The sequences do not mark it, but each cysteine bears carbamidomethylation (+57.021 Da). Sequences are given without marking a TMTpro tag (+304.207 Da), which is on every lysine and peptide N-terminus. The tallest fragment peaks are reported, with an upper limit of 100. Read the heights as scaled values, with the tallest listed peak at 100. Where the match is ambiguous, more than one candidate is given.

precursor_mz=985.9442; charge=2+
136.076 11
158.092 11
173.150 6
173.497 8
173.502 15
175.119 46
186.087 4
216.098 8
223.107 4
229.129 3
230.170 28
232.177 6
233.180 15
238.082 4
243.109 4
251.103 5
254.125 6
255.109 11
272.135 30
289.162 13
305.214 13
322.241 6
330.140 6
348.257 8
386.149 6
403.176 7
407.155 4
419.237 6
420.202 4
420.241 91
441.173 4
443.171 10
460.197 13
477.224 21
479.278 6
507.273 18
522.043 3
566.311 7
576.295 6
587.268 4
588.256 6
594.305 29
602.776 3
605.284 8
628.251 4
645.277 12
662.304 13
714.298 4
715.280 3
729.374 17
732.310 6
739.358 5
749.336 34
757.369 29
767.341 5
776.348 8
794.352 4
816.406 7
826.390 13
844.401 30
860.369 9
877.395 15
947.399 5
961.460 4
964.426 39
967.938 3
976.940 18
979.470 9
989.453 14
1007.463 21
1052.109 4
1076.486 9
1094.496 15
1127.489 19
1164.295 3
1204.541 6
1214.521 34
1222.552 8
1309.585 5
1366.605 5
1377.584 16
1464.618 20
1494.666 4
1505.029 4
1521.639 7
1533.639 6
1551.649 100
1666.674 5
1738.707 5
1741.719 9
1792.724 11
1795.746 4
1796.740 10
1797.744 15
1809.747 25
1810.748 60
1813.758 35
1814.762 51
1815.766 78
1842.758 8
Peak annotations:
175.12,y1
289.16,y2
420.20,y3
477.22,y4
605.28,y5
662.30,y6
749.34,y7
877.40,y8
964.43,y9
1127.49,y10
1214.52,y11
1377.58,y12
1464.62,y13
1551.65,y14
420.24,b1
507.27,b2
594.31,b3
757.37,b4
844.40,b5
1007.46,b6
1094.50,b7
1222.55,b8
1309.59,b9
1366.61,b10
1494.67,b11
158.09,y1-NH3
272.14,y2-NH3
403.18,y3-NH3
460.20,y4-NH3
588.26,y5-NH3
645.28,y6-NH3
732.31,y7-NH3
860.37,y8-NH3
947.40,y9-NH3
1533.64,y14-H2O
576.30,b3-H2O
739.36,b4-H2O
826.39,b5-H2O
989.45,b6-H2O
1076.49,b7-H2O
1204.54,b8-H2O
479.28,a2
566.31,a3
729.37,a4
816.41,a5
979.47,a6
976.94,parent-H2O^2
186.09,int. GQ
216.10,int. SQ
223.11,int. SY-CO
243.11,int. GQG
251.10,int. SY
330.14,int. SGQG
136.08,imm. Y
305.21,tag ion
Best candidate: DSSYSYSQSGQGMNR (firm)
Modified residues: only the fixed ones
Molecular formula: C74[13C]7H124N22[15N]2O31S
Calculated monoisotopic mass: 1969.8761 Da
Explained intensity: 63%
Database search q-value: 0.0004
Observed mass: 1969.874 Da

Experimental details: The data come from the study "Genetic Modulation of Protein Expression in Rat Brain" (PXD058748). Material from Rattus norvegicus was analysed. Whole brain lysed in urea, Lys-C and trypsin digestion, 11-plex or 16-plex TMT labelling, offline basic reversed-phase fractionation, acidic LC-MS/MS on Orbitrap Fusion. Sample conditions: material: whole brain. Proteins were subjected to digestion with trypsin. Spectra were acquired by HCD fragmentation; the instrument was Orbitrap Fusion.